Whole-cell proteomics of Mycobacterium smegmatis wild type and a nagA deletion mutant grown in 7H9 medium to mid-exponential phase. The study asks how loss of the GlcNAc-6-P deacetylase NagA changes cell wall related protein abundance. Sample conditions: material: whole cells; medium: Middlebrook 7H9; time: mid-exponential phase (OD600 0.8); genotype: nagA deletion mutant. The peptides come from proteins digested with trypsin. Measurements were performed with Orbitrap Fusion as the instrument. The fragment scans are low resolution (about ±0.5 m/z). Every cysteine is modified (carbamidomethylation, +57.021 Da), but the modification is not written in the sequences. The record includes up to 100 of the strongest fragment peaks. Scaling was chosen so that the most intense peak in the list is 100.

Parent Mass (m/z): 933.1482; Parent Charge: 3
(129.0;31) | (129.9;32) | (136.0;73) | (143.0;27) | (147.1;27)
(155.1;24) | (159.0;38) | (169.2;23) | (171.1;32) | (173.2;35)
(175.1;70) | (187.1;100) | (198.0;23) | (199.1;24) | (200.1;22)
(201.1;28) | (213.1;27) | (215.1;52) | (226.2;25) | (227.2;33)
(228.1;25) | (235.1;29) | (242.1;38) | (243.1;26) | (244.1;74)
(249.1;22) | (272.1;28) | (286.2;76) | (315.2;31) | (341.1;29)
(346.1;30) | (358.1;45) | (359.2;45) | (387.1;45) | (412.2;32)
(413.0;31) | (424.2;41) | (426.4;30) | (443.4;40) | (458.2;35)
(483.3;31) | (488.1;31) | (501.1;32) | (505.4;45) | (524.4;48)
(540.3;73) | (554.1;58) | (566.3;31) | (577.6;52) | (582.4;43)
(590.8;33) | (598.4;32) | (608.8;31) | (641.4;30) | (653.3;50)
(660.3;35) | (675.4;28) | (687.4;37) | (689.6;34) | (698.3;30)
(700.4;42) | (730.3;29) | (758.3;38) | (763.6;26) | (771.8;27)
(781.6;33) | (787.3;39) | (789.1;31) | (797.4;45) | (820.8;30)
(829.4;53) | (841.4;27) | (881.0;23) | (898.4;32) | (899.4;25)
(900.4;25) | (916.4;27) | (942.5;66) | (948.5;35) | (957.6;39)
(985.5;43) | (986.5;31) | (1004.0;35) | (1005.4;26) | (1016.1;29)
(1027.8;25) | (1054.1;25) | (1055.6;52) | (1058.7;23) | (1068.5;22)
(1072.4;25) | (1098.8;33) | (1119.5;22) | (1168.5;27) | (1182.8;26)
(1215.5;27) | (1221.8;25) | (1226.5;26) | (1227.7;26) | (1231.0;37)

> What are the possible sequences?
DVAATGNAAIGLSMAGSAALILAAYHPDR (99%)

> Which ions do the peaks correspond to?
175.1 -> y1, 387.1 -> y3, 524.4 -> y4, 687.4 -> y5, 758.3 -> y6, 829.4 -> y7, 942.5 -> y8, 1055.6 -> y9, 1168.5 -> y10, 763.6 -> y15²⁺, 957.6 -> y19²⁺, 215.1 -> b2, 286.2 -> b3, 458.2 -> b5, 700.4 -> b8, 272.1 -> y2-H2O, 187.1 -> a2, 136.0 -> imm Y

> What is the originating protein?
Diacylglycerol acyltransferase/mycolyltransferase Ag85B (fbpB, A0QU51), residues 154 to 182.

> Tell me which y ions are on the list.
y1, y3, y4, y5, y6, y7, y8, y9, y10, y15 and y19.

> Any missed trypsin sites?
None present.